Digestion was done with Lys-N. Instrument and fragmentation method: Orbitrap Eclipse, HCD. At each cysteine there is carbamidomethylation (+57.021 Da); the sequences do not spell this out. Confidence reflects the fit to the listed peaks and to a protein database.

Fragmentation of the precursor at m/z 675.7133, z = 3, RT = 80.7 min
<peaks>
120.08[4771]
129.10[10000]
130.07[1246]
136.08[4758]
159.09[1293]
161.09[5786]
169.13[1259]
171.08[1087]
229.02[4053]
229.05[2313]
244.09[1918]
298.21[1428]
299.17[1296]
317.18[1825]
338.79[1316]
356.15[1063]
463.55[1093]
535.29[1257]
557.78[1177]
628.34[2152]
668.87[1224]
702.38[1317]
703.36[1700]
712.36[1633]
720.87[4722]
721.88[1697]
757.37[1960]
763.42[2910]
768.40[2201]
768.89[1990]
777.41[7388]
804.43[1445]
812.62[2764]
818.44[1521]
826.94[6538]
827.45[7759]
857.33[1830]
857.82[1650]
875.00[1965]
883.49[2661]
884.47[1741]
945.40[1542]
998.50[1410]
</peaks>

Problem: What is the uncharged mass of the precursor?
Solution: M = (m/z − 1.00728) × 3 = 2024.118 Da.

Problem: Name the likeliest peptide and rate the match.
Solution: KTSPVDEKALQDQLVLVAA - 0.99

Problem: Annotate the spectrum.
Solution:
ion	m/z
b3++	159.09
y2	161.09
b3-H2O	299.17
b3	317.18
b10++	535.29
b6	628.34
b13-NH3++	712.36
b13++	720.87
b7	757.37
b14-H2O++	768.40
b14-NH3++	768.89
b14++	777.41
b15-NH3++	818.44
b15++	826.94
b15++ iso1	827.45
b16++	883.49